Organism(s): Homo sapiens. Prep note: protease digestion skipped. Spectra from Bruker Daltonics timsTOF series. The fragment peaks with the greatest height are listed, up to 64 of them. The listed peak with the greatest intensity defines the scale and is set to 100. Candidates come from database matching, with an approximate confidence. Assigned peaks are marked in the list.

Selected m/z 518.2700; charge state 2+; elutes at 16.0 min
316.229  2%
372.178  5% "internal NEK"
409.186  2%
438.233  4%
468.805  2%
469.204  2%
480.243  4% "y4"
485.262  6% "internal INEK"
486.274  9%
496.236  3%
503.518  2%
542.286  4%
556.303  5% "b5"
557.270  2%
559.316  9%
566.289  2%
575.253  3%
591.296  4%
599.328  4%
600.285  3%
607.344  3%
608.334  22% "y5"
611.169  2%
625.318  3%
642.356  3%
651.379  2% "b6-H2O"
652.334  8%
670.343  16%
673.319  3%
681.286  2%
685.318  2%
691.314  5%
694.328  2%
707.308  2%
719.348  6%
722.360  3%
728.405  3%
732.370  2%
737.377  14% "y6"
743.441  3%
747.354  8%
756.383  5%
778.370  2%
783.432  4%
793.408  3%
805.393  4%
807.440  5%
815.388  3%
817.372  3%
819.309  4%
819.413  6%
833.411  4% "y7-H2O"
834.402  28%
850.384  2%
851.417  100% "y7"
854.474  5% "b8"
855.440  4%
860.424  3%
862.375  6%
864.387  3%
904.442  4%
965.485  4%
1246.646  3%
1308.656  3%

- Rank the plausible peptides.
  AINEKLGQY, 99%

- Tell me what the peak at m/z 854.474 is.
  m/z: 854.474 | Ion: b8 | Description: the first 8 residues (AINEKLGQ), charge 1+